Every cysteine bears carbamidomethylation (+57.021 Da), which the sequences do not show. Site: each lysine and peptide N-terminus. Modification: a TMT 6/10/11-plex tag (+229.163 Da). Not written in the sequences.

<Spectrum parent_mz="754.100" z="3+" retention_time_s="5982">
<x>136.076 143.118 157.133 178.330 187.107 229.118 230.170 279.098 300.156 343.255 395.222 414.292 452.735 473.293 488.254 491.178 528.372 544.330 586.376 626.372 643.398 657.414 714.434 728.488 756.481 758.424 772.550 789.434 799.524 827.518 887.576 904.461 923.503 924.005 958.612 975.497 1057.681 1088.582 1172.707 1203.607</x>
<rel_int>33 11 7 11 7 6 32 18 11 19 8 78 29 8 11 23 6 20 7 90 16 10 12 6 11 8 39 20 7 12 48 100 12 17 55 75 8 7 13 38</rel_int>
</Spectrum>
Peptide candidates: {"LAPDYDALDVAN[Deamidated]KIGII": "99%"}
Modified residues: deamidation on N12
Elemental formula: C98[13C]8H172N20[15N]2O31
Calculated monoisotopic mass: 2259.2768 Da
Explained intensity: 85%
Bond coverage: 12 of 16
Protein match: Large ribosomal subunit protein uL23 (RPL23A, P62750)
Protein positions: 140-156
Protein's organism: Homo sapiens
Residues the ladder does not order: P3-D4, I14-I17
Explained peaks: y5 = 772.550; y6 = 887.576; y7 = 958.612; y8 = 1057.681; y9 = 1172.707; y10²⁺ = 643.398; y15²⁺ = 924.005; b1 = 343.255; b2 = 414.292; b4 = 626.372; b5 = 789.434; b6 = 904.461; b7 = 975.497; b8 = 1088.582; b9 = 1203.607; b13²⁺ = 923.503; internal-LD = 229.118; internal-DY = 279.098; internal-DAL = 300.156; internal-N[Deamidated]K = 473.293; internal-PDYD = 491.178; internal-KIG = 528.372; internal-AN[Deamidated]K = 544.330; internal-N[Deamidated]KI = 586.376; internal-AN[Deamidated]KI = 657.414; imm Y = 136.076; whole tag = 230.170

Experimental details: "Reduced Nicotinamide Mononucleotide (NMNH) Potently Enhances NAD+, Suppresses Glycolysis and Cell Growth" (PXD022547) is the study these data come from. The sample was taken from Homo sapiens. Recorded for this sample: material: cultured cells. The protease here was trypsin. Recorded with HCD fragmentation (instrument: Orbitrap Fusion Lumos).